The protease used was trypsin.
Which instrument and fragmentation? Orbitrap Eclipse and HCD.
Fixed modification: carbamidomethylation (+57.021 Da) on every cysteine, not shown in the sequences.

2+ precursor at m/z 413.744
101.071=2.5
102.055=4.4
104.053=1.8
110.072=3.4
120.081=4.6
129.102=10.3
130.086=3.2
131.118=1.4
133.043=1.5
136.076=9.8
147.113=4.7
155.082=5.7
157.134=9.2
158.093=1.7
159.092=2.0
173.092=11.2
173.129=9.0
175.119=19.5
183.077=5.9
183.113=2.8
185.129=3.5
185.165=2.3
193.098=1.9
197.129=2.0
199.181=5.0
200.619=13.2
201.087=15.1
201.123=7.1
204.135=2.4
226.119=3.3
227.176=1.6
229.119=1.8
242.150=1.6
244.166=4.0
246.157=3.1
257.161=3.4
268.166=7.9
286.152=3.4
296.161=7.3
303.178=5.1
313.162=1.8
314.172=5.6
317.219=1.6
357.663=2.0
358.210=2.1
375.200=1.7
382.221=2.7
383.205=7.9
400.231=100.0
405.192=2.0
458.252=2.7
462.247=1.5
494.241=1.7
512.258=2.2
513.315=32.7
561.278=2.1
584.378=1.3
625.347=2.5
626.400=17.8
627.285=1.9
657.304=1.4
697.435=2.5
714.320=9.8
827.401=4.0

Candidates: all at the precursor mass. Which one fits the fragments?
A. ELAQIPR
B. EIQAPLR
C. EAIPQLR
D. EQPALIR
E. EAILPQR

E

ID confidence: 99%
Ion assignments: 101.071 [imm. Q] | 102.055 [a1+] | 158.093 [y1-NH3+] | 173.092 [a2+] | 175.119 [y1+] | 183.077 [b2-H2O+] | 199.181 [int(IL-CO)] | 201.087 [b2+] | 226.119 [int(PQ)] | 227.176 [int(IL)] | 257.161 [y4++] | 286.152 [y2-NH3+] | 296.161 [b3-H2O+] | 303.178 [y2+] | 314.172 [b3+] | 382.221 [y3-H2O+] | 383.205 [y3-NH3+] | 400.231 [y3+] | 513.315 [y4+] | 626.400 [y5+] | 697.435 [y6+]
Likely co-fragmented peptide: AIEVLSDEHAR (3+, m/z 413.88): 185.129 [b2+] | 246.157 [y2+] | 512.258 [y4+] | 627.285 [y5+] | 714.320 [y6+] | 827.401 [y7+]